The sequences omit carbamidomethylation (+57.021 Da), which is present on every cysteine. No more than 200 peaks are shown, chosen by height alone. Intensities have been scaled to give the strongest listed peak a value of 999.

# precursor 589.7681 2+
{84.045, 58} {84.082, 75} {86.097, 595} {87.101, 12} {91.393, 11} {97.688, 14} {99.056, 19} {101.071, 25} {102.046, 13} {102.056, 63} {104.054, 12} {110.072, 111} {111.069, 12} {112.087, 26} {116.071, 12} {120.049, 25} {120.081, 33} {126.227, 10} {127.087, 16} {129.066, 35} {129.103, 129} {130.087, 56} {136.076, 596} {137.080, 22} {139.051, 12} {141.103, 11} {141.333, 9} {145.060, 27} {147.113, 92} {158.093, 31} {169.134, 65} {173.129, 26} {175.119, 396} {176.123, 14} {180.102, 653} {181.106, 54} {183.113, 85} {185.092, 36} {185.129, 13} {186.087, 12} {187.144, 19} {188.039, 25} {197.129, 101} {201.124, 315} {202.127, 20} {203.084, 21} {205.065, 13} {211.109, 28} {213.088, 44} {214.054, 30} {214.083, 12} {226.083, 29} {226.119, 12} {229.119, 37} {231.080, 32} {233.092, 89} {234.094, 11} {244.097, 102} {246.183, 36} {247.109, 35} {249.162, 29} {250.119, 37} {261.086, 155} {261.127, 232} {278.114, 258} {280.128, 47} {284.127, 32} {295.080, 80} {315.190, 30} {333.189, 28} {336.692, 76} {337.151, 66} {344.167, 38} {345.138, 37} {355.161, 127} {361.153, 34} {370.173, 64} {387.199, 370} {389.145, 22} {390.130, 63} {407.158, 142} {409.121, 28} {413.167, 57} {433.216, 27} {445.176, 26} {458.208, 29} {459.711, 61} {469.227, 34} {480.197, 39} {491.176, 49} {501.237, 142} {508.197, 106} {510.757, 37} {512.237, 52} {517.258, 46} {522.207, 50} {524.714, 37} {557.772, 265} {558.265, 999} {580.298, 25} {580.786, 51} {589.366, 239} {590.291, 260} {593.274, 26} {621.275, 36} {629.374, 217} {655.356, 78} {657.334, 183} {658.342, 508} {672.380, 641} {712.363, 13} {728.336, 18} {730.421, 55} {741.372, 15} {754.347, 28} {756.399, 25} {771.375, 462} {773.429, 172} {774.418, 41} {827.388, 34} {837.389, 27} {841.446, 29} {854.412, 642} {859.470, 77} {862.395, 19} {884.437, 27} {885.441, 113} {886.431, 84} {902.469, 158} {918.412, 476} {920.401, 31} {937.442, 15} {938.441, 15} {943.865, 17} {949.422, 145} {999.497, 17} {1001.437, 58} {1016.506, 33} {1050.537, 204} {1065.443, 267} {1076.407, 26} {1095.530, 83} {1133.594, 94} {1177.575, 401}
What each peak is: 175.119 -> y1; 387.199 -> y3; 558.265 -> y5; 657.334 -> y6; 771.375 -> y7; 918.412 -> y8; 459.711 -> y8(2+); 1065.443 -> y9; 261.127 -> b2; 522.207 -> b4; 621.275 -> b5; 158.093 -> y1-NH3; 370.173 -> y3-NH3; 754.347 -> y7-NH3; 854.412 -> y8-CH4SO; 524.714 -> y9-NH3(2+); 197.129 -> b2-CH4SO; 344.167 -> b3-CH4SO; 458.208 -> b4-CH4SO; 728.336 -> b7-CH4SO; 557.772 -> prec-CH4SO(2+); 361.153 -> int M(ox)NV; 409.121 -> int M(ox)M(ox)N; 86.097 -> immonium L/I; 104.054 -> immonium M; 112.087 -> immonium R-NH3; 87.101 -> immonium L/I 13C; 176.123 -> y1 13C
Hits:
1. IM(ox)M(ox)NVGNPDR - 0.99
Mods: oxidation on M2 and oxidation on M3; Formula: C46H79N15O17S2; Matched intensity: 37%; Cleavages seen: 7 of 9; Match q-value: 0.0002; Neutral mass: 1177.522 Da; Stretches of unproven order: G6-N7, P8-D9

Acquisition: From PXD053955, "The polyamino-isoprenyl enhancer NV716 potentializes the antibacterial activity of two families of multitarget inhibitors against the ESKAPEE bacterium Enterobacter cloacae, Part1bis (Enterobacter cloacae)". The sample was sourced from Enterobacter cloacae. The sample: strain: ATCC 23355; material: cell lysate; extract: streptavidin enrichment of click-labelled proteins. Protease: trypsin. Instrument: Q Exactive Plus. Where isotope peaks gave a fragment's charge, it was converted to its singly charged m/z.